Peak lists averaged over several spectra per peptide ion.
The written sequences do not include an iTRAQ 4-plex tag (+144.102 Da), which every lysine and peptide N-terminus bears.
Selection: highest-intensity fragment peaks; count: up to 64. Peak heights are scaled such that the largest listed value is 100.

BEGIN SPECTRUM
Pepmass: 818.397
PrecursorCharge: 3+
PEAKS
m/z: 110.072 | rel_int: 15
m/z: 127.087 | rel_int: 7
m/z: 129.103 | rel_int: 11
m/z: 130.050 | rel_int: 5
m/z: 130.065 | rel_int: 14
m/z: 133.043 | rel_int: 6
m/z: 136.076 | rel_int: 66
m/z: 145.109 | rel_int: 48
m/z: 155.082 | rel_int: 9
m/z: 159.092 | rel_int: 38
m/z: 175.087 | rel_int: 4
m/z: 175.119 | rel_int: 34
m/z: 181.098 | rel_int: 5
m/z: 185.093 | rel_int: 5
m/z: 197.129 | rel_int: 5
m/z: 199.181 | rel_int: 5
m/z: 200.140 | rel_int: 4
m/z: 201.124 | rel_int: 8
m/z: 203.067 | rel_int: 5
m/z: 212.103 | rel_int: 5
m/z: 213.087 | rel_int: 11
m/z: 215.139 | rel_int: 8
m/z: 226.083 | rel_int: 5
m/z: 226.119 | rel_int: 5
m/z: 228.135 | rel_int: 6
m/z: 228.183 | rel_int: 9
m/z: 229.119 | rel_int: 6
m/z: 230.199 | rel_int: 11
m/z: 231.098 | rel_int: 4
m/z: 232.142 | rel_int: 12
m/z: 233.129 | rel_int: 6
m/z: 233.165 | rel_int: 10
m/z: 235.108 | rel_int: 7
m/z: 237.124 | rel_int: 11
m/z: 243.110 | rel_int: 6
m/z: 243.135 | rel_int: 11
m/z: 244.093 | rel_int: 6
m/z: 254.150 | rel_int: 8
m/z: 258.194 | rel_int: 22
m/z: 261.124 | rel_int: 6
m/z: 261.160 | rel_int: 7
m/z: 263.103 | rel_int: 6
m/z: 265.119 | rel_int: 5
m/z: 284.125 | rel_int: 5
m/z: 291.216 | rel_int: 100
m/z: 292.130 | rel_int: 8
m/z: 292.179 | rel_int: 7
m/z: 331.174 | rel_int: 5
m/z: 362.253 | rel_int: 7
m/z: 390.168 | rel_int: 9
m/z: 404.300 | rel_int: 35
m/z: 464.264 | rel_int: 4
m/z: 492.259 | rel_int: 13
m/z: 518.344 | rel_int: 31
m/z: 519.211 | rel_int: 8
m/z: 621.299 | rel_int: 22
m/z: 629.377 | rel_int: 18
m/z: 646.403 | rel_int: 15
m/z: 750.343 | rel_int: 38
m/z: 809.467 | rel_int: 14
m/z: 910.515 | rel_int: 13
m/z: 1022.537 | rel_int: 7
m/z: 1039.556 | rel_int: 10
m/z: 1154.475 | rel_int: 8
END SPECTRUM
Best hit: SPYEEW(ox)SDFLETYQNLK - 0.99
Modifications: oxidation on W6
Calculated monoisotopic mass: 2452.1678 Da
Intensity explained: 73%
Annotation:
136.08	immonium Y
145.11	whole tag
159.09	immonium W
200.14	internal-NL-CO
203.07	internal-SD
213.09	internal-ET-H2O
215.14	internal-LE-CO
228.14	internal-NL
231.10	internal-ET
232.14	b1
233.13	internal-PY-CO
233.17	internal-FL-CO
235.11	internal-DF-CO
237.12	internal-TY-CO
243.11	internal-QN
243.14	internal-LE
261.12	internal-PY
261.16	internal-FL
263.10	internal-DF
265.12	internal-TY
291.22	y1
292.13	internal-YQ
390.17	internal-PYE
404.30	y2
464.26	a3
492.26	b3
518.34	y3
519.21	internal-PYEE
621.30	b4
629.38	y4-NH3
646.40	y4
750.34	b5
809.47	y5
910.52	y6
1022.54	y7-NH3
1039.56	y7
1154.48	b8

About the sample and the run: The material is from Plasmodium falciparum. MS2 fragmentation method: HCD.